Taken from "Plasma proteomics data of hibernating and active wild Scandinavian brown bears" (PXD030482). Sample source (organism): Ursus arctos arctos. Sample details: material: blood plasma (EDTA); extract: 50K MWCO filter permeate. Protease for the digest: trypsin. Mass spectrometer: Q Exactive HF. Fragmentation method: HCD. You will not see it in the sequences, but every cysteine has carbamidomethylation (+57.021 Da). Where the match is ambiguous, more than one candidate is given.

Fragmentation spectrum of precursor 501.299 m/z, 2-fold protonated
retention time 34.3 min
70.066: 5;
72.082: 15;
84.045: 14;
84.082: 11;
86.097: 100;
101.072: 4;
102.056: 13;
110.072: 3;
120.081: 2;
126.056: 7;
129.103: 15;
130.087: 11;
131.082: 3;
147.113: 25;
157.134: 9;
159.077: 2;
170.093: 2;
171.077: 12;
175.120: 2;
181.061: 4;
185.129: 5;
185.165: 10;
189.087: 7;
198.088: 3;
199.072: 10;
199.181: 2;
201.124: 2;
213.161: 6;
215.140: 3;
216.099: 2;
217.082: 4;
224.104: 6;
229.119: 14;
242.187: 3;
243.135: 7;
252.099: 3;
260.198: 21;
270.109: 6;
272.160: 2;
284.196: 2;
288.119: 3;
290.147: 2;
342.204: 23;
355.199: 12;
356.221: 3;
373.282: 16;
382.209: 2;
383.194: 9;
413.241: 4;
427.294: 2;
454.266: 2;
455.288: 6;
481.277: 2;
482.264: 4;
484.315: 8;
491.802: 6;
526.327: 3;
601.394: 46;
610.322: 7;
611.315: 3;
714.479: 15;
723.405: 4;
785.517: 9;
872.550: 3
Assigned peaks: 147.113 (y1 +K) | 260.198 (y2 +L) | 373.282 (y3 +L) | 601.394 (y5 +VE) | 714.479 (y6 +L) | 785.517 (y7 +A) | 872.550 (y8 +S) | 217.082 (b2 +Q(deam)S) | 288.119 (b3 +A) | 129.103 (y1-H2O) | 130.087 (y1-NH3) | 242.187 (y2-H2O) | 484.315 (y4-H2O) | 199.072 (b2-H2O) | 270.109 (b3-H2O) | 383.194 (b4-H2O) | 482.264 (b5-H2O) | 102.056 (a1) | 189.087 (a2) | 131.082 (internal SA-CO) | 157.134 (internal AL-CO) | 159.077 (internal SA) | 185.129 (internal AL) | 185.165 (internal LV-CO) | 201.124 (internal VE-CO) | 213.161 (internal LV) | 215.140 (internal EL-CO) | 229.119 (internal VE) | 243.135 (internal EL) | 272.160 (internal SAL) | 284.196 (internal ALV) | 342.204 (internal LVE) | 356.221 (internal ELL) | 413.241 (internal ALVE) | 455.288 (internal LVEL) | 72.082 (immonium V) | 84.045 (immonium E-H2O) | 84.082 (immonium K-NH3) | 86.097 (immonium L/I)
Peptide call: Q(deam)SALVELLK
Posterior probability: 60%
Alternative assignments: QSALVELLK as its M+1 isotope (confidence 40%)
The 1 Da shift has two readings: isotope or deamidation.
Measured neutral mass: 1000.583 Da